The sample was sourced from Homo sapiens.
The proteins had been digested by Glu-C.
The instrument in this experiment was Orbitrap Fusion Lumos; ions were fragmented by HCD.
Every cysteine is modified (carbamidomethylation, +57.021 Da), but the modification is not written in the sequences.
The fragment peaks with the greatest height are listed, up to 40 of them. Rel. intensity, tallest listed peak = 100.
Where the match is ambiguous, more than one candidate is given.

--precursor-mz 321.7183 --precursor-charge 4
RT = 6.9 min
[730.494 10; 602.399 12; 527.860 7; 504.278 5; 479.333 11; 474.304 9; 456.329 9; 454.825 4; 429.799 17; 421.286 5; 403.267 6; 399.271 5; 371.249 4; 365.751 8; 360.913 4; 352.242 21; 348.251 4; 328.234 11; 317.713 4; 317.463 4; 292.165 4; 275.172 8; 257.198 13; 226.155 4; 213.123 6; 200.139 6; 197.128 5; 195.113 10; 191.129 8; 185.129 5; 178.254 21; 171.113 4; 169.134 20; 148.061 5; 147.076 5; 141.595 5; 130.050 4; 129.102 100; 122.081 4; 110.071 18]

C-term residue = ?
Glycine (G).

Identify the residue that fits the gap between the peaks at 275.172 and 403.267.
A residue mass of 128.095, that of lysine (K), matches the observed gap of 128.095.

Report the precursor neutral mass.
Result 1282.844 Da; calc: (m/z − 1.00728) × 4.

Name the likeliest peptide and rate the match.
KTPVKKKAKKAG
Estimated confidence: confident

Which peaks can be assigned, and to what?
y(2) 147.076
b(2)-NH3 213.123
y(3) 275.172
prec-NH3++++ 317.463
prec-NH3++++ iso1 317.713
KKA internal 328.234
y(10)+++ 352.242
y(7)++ 365.751
AKKA internal 399.271
y(4) 403.267
y(8)-NH3++ 421.286
y(8)++ 429.799
KKKA internal 456.329
y(5) 474.304
y(9)++ 479.333
y(10)++ 527.860
y(6) 602.399
y(7) 730.494

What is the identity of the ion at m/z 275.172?
At m/z 275.172: y(3), corresponding to the last 3 residues (KAG), charge 1+.

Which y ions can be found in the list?
y2, y3, y4, y5, y6, y7, y8, y9 and y10.